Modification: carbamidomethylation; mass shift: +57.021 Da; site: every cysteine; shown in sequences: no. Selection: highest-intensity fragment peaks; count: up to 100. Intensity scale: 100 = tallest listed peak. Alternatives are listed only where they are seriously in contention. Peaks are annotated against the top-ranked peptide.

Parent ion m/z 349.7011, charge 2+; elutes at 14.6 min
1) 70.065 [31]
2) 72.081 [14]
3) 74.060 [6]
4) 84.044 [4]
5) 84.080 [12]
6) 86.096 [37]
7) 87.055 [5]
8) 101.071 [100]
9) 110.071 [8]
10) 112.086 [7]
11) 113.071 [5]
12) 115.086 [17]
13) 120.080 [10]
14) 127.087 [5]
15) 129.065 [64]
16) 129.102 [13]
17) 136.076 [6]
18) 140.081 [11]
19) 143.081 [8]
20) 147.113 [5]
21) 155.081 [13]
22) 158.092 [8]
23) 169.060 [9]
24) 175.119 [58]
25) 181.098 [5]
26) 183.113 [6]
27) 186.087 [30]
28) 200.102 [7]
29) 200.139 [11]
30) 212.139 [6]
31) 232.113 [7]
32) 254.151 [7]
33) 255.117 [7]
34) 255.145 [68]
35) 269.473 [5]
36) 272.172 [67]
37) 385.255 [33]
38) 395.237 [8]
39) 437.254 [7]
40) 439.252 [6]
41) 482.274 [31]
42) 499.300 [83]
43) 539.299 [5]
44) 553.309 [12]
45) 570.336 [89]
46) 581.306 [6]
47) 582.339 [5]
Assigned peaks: 70.065 P immonium, 86.096 L/I immonium, 87.055 N immonium, 101.071 a2, 112.086 R-17 immonium, 115.086 internal-AA-28, 129.065 b2, 143.081 internal-AA, 158.092 y1-17, 175.119 y1, 186.087 internal-AN, 200.102 b3, 255.145 y2-17, 272.172 y2, 385.255 y3, 482.274 y4-17, 499.300 y4, 553.309 y5-17, 570.336 y5
Potential peptides:
* GAANLPR | 98%
Theoretical neutral mass: 697.3871 Da
Error: +0.8 ppm
Bonds covered: 5 of 6
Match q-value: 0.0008
Source protein: DNA topoisomerase I (TGME49_234360, S8F040)
Location: 126-132
Species: Toxoplasma gondii
Order taken from the database: G1-A2

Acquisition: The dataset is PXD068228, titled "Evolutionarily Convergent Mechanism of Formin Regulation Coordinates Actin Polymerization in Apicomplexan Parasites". The biological material was derived from Toxoplasma gondii ME49. Sample conditions: strain: ME49; extract: in-gel tryptic digest. Digestion: trypsin. For these measurements the instrument was Orbitrap Eclipse.